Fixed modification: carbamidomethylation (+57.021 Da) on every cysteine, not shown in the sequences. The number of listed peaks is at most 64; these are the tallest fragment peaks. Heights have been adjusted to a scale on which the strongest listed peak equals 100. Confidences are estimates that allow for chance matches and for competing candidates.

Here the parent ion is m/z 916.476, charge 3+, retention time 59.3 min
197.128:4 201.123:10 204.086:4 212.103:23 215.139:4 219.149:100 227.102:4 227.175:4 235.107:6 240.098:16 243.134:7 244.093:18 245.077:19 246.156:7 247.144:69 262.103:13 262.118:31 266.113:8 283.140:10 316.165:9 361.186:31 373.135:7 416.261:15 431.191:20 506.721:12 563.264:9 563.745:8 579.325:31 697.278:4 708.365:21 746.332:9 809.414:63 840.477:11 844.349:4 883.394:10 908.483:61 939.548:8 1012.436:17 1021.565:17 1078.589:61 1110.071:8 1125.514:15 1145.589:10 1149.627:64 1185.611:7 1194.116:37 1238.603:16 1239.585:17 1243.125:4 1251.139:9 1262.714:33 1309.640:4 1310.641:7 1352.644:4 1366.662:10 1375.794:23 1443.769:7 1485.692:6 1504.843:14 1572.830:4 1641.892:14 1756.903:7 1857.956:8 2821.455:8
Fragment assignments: 201.123 -> VT internal; 212.103 -> NP internal; 215.139 -> EL-CO internal; 219.149 -> a2; 227.175 -> LI internal; 243.134 -> EL internal; 246.156 -> y2; 247.144 -> b2; 262.118 -> FN internal; 283.140 -> NPA internal; 316.165 -> PAF internal; 361.186 -> b3; 416.261 -> y4; 431.191 -> PAFD internal; 579.325 -> y5; 708.365 -> y6; 809.414 -> y7; 908.483 -> y8; 1021.565 -> y9; 1078.589 -> y10; 1110.071 -> y20++; 1145.589 -> y21++; 1149.627 -> y11; 1185.611 -> y22-NH3++; 1194.116 -> y22++; 1243.125 -> b23-NH3++; 1251.139 -> y23++; 1262.714 -> y12; 1375.794 -> y13; 1485.692 -> b13; 1504.843 -> y14; 1641.892 -> y15; 1857.956 -> y17
Hits:
  VFNPAFDVTDHELIAGIVTEYGIAR	confident
Formula: C126H191N31O38
Matched intensity: 74%
Bond coverage: 18 of 24
Protein match: Methylthioribose-1-phosphate isomerase (mtnA, A0AAQ2UEX2)
Location: 326-350
Protein's organism: Roseburia intestinalis
Order taken from the database: V1-F2, F6-V8, T9-D10, G22-I23, A24-R25

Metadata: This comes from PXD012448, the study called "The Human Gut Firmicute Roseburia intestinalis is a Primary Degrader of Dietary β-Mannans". The sample originates from Roseburia intestinalis L1-82. The study asks how the gut Firmicute Roseburia intestinalis degrades dietary β-mannans. Cultures grown on YCFA with glucose or acetylated galactoglucomannan (AcGGM) as sole carbon source were compared by label-free proteomics of gel-fractionated proteins. Sample details: strain: L1-82; genome: PRJNA30005; medium: YCFA with 0.5% acetylated galactoglucomannan; time: mid-exponential phase. The peptides result from digestion with trypsin. Spectra were recorded on Q Exactive using HCD fragmentation.